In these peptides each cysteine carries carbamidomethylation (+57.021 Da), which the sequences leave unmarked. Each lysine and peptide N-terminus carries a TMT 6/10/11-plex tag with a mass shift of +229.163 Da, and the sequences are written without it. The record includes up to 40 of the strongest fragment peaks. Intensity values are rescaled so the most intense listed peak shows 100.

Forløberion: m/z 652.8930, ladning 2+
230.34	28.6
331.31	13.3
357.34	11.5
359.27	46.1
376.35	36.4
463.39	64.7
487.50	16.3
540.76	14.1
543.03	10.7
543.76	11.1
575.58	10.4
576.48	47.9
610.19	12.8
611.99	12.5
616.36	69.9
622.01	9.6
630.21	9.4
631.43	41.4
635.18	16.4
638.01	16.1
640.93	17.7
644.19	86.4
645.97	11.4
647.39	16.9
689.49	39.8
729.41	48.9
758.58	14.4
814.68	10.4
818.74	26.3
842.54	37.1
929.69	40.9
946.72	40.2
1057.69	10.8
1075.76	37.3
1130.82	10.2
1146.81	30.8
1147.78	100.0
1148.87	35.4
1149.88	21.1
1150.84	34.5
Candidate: EQELLSK [confident, 99%]
Chemical formula: C52[13C]8H103N11[15N]2O18 | Explained intensity: 53% | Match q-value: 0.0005 | Source protein: Titin (Ttn, A2ASS6) | Residues: 4038-4044 | Stretches of unproven order: none
Peaks accounted for:
a1+ 331.31
b1+ 359.27
y1+ 376.35
y2+ 463.39
b2+ 487.50
y3+ 576.48
b3+ 616.36
prec-H2O++ 644.19
y4+ 689.49
b4+ 729.41
y5+ 818.74
b5+ 842.54
b6+ 929.69
y6+ 946.72

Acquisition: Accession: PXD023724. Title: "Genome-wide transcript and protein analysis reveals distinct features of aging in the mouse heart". The biological source of the sample is Mus musculus. Experimental condition: strain: Diversity Outbred; material: heart; mixed in run: 10 mice of ages 6, 12 and 18 months, both sexes. The sample was digested using trypsin. The peptide ions were fragmented by CID; the mass spectrometer was Orbitrap Fusion. Low-resolution MS/MS; allow 0.5 m/z on fragment masses.